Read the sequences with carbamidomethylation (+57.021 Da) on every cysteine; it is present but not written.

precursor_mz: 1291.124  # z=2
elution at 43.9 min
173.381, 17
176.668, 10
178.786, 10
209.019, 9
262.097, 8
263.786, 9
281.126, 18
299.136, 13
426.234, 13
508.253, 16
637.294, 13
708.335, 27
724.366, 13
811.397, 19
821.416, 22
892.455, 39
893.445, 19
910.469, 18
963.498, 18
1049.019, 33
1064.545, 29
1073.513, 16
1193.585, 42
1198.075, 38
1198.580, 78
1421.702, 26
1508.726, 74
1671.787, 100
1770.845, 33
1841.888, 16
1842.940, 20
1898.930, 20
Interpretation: VSPSNPTGAVYSEVETAAIAEFADR
Confidence: near certain
Other possibilities: none
Modifications: none | Elemental formula: C112H173N29O41 | Monoisotopic mass: 2580.2344 Da | Cleavages seen: 16 of 24 | Protein's organism: Ferrimicrobium acidiphilum | Precursor neutral mass: 2580.233 Da
Assigned peaks: 281.126 is int. PSN-H2O, 299.136 is int. PSN, 426.234 is int. PTGAV, 508.253 is y4, 637.294 is y5, 708.335 is y6, 811.397 is b9, 821.416 is y7, 892.455 is y8, 893.445 is b10-NH3, 910.469 is b10, 963.498 is y9, 1049.019 is y20(2+), 1064.545 is y10, 1073.513 is b11, 1193.585 is y11, 1198.075 is y23(2+), 1198.580 is y23(2+) M+1, 1421.702 is y13, 1508.726 is y14, 1671.787 is y15, 1770.845 is y16, 1841.888 is y17, 1898.930 is y18

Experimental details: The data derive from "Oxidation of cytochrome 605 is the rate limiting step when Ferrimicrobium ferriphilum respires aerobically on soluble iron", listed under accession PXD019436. Source organism: Ferrimicrobium acidiphilum DSM 19497. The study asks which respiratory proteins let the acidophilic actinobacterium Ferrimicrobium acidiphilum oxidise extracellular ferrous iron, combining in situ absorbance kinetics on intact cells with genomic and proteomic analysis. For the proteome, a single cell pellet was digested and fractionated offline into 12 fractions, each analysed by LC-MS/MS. Recorded for this sample: strain: DSM 19497; material: cells. Protein cleavage by trypsin. MS instrument: Orbitrap Fusion | fragmentation: HCD.